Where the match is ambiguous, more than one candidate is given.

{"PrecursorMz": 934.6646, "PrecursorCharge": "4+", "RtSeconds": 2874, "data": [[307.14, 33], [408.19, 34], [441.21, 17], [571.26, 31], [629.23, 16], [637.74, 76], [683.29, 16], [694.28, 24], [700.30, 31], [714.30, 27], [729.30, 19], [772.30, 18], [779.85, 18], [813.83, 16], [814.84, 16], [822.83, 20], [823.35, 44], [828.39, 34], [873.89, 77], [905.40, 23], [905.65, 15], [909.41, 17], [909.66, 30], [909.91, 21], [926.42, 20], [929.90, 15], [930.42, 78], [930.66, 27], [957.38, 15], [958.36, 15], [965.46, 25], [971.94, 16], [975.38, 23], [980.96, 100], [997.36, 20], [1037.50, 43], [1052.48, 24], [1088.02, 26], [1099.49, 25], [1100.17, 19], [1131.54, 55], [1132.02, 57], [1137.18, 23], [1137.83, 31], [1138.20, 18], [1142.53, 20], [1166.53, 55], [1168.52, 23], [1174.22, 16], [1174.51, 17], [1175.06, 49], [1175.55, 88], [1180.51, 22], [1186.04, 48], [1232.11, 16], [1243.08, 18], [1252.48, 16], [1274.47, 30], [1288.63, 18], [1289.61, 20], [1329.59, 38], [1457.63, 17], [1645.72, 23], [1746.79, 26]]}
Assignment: TPQNSADC[Carbamidomethyl]TYNLSSTLTLTSTQYNSHKEYTC[Carbamidomethyl]K plus a sodium ion in place of a proton (+21.982 Da), site not determined - 90%
Measured neutral mass: 3734.629 Da
Peak identities: y(16)²⁺ (980.96), y(20)²⁺ M+1 (1175.55), y(15)²⁺ (930.42), y(14)²⁺ (873.89), y(9) (1166.53), y(19)²⁺ (1131.54), y(20)²⁺ (1175.06), y(17)²⁺ (1037.50), y(10) (1329.59), y(3) (408.19), y(6) (828.39), y(2) (307.14), y(5) (700.30), y(4) (571.26), b(11) (1274.47), y(31)⁴⁺ M+1 (909.66), y(14) (1746.79), y(18)²⁺ (1088.02), y(7) (965.46), y(8) (1052.48), y(29)³⁺ (1137.18), y(13) (1645.72), y(31)⁴⁺ M+2 (909.91), b(9) (997.36), y(22)²⁺ (1288.63), y(12)²⁺ (779.85), y(11) (1457.63), b(4) (441.21), y(31)⁴⁺ (909.41), y(16)-H2O²⁺ (971.94), y(13)-NH3²⁺ (814.84)

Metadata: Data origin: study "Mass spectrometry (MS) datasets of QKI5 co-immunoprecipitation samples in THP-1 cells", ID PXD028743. Biological source: Homo sapiens. Recorded for this sample: strain: THP-1; material: nuclear lysate; treatment: anti-QKI5 immunoprecipitation. Protease used: trypsin. The instrument in this experiment was Q Exactive; ions were fragmented by HCD.